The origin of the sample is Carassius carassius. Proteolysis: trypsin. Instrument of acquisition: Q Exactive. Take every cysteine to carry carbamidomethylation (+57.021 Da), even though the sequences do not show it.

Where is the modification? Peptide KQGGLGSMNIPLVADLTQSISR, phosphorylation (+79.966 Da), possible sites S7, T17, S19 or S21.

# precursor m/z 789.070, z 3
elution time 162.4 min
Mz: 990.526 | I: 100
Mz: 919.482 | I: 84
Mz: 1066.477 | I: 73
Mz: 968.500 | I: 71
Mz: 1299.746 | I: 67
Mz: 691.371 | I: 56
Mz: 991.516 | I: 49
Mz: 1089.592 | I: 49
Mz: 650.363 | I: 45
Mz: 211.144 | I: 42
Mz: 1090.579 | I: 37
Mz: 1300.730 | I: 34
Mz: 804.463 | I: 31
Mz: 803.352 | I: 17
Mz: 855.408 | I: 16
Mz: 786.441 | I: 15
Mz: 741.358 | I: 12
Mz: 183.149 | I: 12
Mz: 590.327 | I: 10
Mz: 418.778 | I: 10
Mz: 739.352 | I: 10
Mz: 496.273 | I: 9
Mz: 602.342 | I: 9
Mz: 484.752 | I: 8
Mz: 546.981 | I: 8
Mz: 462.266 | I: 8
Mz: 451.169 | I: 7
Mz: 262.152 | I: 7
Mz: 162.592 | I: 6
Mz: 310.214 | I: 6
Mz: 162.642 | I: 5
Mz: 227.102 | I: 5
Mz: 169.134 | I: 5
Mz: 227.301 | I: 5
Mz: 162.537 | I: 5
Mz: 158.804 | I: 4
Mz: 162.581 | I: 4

Checked against y8 at 919.482, y9 at 990.526 and b10 at 1066.477: S7 fits, no fit for T17. The fragment evidence, y8 at 919.482, y9 at 990.526 and b10 at 1066.477, agrees with S7 but not with S19. Fits S7, not S21: y8 at 919.482, y9 at 990.526 and b10 at 1066.477. Modified at S7: KQGGLGS(ph)MNIPLVADLTQSISR.

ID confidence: 0.99
Assigned peaks:
| m/z | ion |
|---|---|
| 262.152 | y2 |
| 462.266 | y4 |
| 590.327 | y5 |
| 691.371 | y6 |
| 804.463 | y7 |
| 919.482 | y8 |
| 990.526 | y9 |
| 1089.592 | y10 |
| 1299.746 | y12 |
| 650.363 | y12++ |
| 1066.477 | b10 |
| 786.441 | y7-H2O |
| 741.358 | b8-H3PO4 |
| 855.408 | b9-H3PO4 |
| 968.500 | b10-H3PO4 |
| 484.752 | b10-H3PO4++ |
| 183.149 | int IP-CO |
| 211.144 | int IP |
| 310.214 | int PLV |